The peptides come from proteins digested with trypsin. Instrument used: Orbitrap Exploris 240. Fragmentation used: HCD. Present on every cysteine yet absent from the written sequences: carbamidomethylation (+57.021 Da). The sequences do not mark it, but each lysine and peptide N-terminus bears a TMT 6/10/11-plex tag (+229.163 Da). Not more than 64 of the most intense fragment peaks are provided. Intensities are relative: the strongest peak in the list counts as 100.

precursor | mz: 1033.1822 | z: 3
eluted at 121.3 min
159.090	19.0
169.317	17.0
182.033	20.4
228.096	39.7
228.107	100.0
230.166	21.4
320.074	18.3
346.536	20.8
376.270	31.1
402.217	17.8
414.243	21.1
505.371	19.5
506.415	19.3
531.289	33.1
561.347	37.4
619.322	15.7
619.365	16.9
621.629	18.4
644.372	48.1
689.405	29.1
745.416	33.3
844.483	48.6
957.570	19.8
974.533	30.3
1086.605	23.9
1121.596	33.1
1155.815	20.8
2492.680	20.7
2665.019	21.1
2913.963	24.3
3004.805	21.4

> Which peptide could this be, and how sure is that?
SDVITVLEQQDM(ox)WWFGEVQGQK
ID confidence: firm

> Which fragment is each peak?
imm(W) at 159.090; whole tag at 230.166; y1 at 376.270; b3 at 531.289; y3 at 561.347; b4 at 644.372; y4 at 689.405; b5 at 745.416; b6 at 844.483; b7 at 957.570; y7 at 974.533; b8 at 1086.605; y8 at 1121.596

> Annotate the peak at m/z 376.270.
m/z 376.270 is due to y1, that is, the last residue (K), charge 1+.

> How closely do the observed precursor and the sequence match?
Calculated m/z 1033.1950 implies an error of -12.4 ppm.

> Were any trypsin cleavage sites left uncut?
None.

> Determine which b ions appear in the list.
b3, b4, b5, b6, b7 and b8.